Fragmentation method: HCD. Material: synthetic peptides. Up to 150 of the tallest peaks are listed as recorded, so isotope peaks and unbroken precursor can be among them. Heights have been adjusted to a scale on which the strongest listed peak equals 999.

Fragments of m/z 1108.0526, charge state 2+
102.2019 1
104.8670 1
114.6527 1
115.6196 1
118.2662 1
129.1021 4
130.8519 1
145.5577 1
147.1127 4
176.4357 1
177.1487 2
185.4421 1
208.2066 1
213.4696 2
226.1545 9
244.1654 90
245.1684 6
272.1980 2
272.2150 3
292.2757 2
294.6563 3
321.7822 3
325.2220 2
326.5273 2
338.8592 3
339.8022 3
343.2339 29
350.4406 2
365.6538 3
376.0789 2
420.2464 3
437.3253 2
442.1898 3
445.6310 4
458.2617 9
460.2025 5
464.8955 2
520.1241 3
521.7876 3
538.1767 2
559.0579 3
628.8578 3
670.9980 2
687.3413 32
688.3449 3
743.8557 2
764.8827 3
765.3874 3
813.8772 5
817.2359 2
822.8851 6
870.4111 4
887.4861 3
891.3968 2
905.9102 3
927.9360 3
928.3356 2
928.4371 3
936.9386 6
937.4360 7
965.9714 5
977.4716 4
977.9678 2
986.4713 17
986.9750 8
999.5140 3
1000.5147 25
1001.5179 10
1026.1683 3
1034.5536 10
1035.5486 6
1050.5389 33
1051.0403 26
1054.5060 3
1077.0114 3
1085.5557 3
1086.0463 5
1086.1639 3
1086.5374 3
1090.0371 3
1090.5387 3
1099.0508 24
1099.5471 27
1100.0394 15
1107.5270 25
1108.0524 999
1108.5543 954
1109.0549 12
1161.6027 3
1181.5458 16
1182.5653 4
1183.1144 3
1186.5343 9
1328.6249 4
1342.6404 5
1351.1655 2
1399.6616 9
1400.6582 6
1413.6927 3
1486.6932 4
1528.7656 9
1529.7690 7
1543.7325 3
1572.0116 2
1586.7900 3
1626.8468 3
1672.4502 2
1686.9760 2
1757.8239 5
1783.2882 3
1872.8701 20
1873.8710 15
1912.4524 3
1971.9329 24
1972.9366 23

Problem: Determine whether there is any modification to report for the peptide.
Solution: Nope.

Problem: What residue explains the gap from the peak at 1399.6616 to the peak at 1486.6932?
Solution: Observed 87.0316, residue mass 87.0320, matched to serine (S).

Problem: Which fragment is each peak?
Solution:
129.10,y(1)-H2O
147.11,y(1)
226.15,y(2)-H2O
244.17,y(2)
245.17,y(2)+i
325.22,y(3)-H2O
343.23,y(3)
442.19,b(5)-H2O
458.26,y(4)
460.20,b(5)
687.34,b(7)
688.34,b(7)+i
743.86,b(15)^2
764.88,y(15)^2
765.39,y(15)^2+i
813.88,b(17)-H2O^2
822.89,b(17)^2
870.41,b(18)-H2O^2
887.49,y(9)
927.94,b(19)-H2O^2
928.44,b(19)-H2O^2+i
936.94,b(19)^2
937.44,b(19)^2+i
977.47,b(20)-H2O^2
977.97,b(20)-H2O^2+i
986.47,b(20)^2
986.98,b(20)^2+i
1034.55,y(10)
1035.55,y(10)+i
1050.54,y(21)^2
1051.04,y(21)^2+i
1099.05,precursor-H2O^2
1099.55,precursor-H2O^2+i
1100.04,precursor-H2O^2+2i
1108.05,precursor^2
1108.55,precursor^2+i
1109.05,precursor^2+2i
1181.55,b(12)
1328.62,b(13)
1399.66,b(14)
1400.66,b(14)+i
1413.69,y(14)-H2O
1486.69,b(15)
1528.77,y(15)
1529.77,y(15)+i
1757.82,b(18)
1872.87,b(19)
1873.87,b(19)+i
1971.93,b(20)
1972.94,b(20)+i

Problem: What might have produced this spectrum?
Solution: DTSGVARPPGQDFASGTLDVPK (confidence 0.99)

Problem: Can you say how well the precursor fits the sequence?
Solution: Computed m/z 1108.0531, giving -0.5 ppm error.

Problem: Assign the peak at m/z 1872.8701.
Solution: It is b(19) at m/z 1872.8701: the first 19 residues (DTSGVARPPGQDFASGTLD), charge 1+.

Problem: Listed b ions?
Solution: b5, b7, b12, b13, b14, b15, b17, b18, b19 and b20.

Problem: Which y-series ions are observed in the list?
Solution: y1, y2, y3, y4, y9, y10, y15 and y21.